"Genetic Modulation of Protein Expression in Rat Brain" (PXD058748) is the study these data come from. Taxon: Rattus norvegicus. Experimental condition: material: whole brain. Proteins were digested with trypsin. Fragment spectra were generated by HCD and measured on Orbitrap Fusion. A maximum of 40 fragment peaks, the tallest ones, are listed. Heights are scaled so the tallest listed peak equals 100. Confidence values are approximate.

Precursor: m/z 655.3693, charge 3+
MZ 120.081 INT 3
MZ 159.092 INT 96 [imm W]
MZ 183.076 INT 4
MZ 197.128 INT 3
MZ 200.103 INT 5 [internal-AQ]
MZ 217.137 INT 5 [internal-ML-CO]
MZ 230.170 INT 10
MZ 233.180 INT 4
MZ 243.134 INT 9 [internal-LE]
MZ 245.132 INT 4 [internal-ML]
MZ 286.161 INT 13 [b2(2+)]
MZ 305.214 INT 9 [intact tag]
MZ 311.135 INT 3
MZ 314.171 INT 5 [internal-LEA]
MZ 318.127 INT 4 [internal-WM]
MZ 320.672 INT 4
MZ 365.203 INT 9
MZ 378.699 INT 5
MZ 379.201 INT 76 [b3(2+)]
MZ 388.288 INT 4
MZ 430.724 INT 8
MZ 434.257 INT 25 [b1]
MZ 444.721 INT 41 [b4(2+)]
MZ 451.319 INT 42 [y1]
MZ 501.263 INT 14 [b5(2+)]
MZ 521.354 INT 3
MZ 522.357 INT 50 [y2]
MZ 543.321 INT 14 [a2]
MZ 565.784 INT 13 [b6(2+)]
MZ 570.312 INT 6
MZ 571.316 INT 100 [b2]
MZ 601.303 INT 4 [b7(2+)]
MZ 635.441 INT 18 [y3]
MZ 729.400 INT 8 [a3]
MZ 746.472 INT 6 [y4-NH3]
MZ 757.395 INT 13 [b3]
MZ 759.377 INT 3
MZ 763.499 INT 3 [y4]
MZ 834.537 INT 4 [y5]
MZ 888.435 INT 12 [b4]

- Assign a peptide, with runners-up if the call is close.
  (+304.21)-EHWMLEAQLAK(+304.21), probability 0.99

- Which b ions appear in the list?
  b1, b2, b3, b4, b5, b6 and b7.

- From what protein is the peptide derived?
  Protein phosphatase 1 regulatory subunit 21 (Ppp1r21, F1LYZ8), residues 580 to 590.